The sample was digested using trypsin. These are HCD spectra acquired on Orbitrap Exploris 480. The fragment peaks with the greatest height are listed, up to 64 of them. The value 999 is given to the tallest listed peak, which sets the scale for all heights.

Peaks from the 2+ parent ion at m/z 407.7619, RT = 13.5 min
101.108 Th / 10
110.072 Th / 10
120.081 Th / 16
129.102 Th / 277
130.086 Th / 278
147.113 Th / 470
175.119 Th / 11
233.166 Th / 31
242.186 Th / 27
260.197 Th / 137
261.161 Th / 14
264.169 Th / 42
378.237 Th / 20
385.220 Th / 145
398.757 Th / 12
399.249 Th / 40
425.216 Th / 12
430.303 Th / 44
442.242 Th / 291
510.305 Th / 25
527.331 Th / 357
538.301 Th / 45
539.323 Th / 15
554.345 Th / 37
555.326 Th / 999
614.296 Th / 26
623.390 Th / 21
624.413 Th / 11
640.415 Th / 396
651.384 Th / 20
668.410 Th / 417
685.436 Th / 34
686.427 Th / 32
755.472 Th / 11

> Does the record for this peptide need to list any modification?
The answer is no.

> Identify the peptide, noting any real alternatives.
RIDGIIK
P(correct): 0.98
Alternatives: -

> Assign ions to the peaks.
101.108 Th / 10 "immonium K"
110.072 Th / 10 "n/a"
120.081 Th / 16 "n/a"
129.102 Th / 277 "y(1)-H2O"
130.086 Th / 278 "y(1)-NH3"
147.113 Th / 470 "y(1)"
175.119 Th / 11 "n/a"
233.166 Th / 31 "n/a"
242.186 Th / 27 "y(2)-H2O"
260.197 Th / 137 "y(2)"
261.161 Th / 14 "n/a"
264.169 Th / 42 "n/a"
378.237 Th / 20 "n/a"
385.220 Th / 145 "b(3)"
398.757 Th / 12 "prec-H2O^2"
399.249 Th / 40 "prec-NH3^2"
425.216 Th / 12 "b(4)-NH3"
430.303 Th / 44 "y(4)"
442.242 Th / 291 "b(4)"
510.305 Th / 25 "n/a"
527.331 Th / 357 "a(5)"
538.301 Th / 45 "b(5)-NH3"
539.323 Th / 15 "n/a"
554.345 Th / 37 "n/a"
555.326 Th / 999 "b(5)"
614.296 Th / 26 "n/a"
623.390 Th / 21 "n/a"
624.413 Th / 11 "n/a"
640.415 Th / 396 "a(6)"
651.384 Th / 20 "b(6)-NH3"
668.410 Th / 417 "b(6)"
685.436 Th / 34 "n/a"
686.427 Th / 32 "n/a"
755.472 Th / 11 "n/a"

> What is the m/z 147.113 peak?
The signal at m/z 147.113 corresponds to y(1), namely the last residue (K), charge 1+.